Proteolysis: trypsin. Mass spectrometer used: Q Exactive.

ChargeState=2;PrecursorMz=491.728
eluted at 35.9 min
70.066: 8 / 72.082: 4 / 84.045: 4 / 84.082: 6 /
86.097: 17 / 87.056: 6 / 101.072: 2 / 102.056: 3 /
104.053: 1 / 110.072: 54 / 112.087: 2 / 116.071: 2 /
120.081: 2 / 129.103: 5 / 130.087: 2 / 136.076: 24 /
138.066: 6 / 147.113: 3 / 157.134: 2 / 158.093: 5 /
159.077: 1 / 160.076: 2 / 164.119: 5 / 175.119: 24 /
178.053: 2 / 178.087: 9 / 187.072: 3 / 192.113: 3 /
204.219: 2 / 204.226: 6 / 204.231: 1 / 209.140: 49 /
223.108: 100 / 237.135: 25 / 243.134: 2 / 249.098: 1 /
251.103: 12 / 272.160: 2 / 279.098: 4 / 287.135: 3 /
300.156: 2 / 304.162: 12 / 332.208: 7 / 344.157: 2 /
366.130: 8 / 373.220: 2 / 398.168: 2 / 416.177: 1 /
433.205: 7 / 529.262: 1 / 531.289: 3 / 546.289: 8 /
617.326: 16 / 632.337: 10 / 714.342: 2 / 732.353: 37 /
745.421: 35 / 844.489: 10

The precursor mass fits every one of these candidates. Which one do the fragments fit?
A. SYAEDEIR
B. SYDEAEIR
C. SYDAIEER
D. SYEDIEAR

C, sequence SYDAIEER. Count the b and y ions that match: 3 for A, 5 for B, 8 for C and 3 for D.

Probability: 0.99
Peaks accounted for: y1 175.119 | y2 304.162 | y3 433.205 | y4 546.289 | y5 617.326 | y6 732.353 | b2 251.103 | b3 366.130 | y1-NH3 158.093 | y2-NH3 287.135 | y3-NH3 416.177 | y4-NH3 529.262 | y6-H2O 714.342 | a2 223.108 | int DA-CO 159.077 | int DA 187.072 | int IE 243.134 | int YD 279.098 | int DAI 300.156 | E-H2O immonium 84.045 | L/I immonium 86.097 | E immonium 102.056 | R-NH3 immonium 112.087 | Y immonium 136.076